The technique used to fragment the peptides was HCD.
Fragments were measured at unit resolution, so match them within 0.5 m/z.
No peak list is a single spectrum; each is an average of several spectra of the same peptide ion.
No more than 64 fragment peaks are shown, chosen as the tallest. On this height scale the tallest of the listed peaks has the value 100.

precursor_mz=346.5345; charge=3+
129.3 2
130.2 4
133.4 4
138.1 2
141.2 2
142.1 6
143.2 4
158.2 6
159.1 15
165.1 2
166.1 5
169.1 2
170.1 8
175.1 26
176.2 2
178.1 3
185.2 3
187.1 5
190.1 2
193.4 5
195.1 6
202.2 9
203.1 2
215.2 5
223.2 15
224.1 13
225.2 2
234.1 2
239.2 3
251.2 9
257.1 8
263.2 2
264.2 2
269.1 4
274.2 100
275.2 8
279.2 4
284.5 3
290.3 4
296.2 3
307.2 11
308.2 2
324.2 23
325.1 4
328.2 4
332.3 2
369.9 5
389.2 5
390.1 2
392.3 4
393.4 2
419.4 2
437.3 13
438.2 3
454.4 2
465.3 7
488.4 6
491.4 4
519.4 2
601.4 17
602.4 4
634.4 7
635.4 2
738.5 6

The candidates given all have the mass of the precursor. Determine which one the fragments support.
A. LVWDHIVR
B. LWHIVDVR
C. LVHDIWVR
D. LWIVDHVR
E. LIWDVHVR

It is B, LWHIVDVR. In terms of matched b and y ions, the counts are 3 for A, 11 for B, 4 for C, 6 for D and 3 for E.

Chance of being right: 99%
Ion assignments:
  274.2 y2
  175.1 y1
  601.4 y5
  159.1 imm. W
  437.3 b3
  257.1 y2-NH3
  158.2 y1-NH3
  488.4 y4
  738.5 y6
  389.2 y3
  602.4 y5+i
  438.2 b3+i